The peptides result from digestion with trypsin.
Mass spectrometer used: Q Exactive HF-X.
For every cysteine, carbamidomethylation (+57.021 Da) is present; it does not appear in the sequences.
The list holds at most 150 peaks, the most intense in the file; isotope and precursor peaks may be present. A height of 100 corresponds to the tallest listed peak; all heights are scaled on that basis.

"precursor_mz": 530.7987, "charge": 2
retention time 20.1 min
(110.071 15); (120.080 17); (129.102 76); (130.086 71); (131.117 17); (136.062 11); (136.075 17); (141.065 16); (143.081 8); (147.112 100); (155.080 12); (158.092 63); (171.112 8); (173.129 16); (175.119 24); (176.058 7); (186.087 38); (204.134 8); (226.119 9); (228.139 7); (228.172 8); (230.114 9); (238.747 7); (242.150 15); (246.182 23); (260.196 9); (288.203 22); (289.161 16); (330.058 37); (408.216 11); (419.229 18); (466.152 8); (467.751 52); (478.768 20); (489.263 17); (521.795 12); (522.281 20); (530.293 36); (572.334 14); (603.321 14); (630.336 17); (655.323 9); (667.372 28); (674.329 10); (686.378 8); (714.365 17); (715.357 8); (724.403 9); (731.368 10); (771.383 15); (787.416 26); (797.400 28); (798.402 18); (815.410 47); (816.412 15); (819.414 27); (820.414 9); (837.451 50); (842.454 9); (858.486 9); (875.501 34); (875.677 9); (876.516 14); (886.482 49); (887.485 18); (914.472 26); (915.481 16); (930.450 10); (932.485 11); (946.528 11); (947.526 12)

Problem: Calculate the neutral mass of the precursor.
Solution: The value is 1059.583 Da, the product of (m/z − 1.00728) and 2.

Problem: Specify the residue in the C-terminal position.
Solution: K = lysine.

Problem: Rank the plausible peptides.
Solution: NAFRPQTVK (0.95)

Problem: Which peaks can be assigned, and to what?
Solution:
  147.112 y1
  246.182 y2
  572.334 y5
  875.501 y7
  946.528 y8
  186.087 b2
  489.263 b4
  714.365 b6
  815.410 b7
  408.216 b7(2+)
  914.472 b8
  129.102 y1-18
  130.086 y1-17
  228.172 y2-18
  858.486 y7-17
  797.400 b7-18
  158.092 a2
  787.416 a7
  886.482 a8
  521.795 prec-18(2+)
  522.281 prec-17(2+)
  120.080 Imm-F
  798.402 b7-18 13C
  816.412 b7 13C
  887.485 a8 13C
  915.481 b8 13C
  947.526 y8 13C

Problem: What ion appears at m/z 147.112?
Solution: m/z: 147.112 | Ion: y1 | Description: the last residue (K), charge 1+

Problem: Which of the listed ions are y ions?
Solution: y1, y2, y5, y7 and y8.

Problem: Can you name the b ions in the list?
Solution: b2, b4, b6, b7 and b8.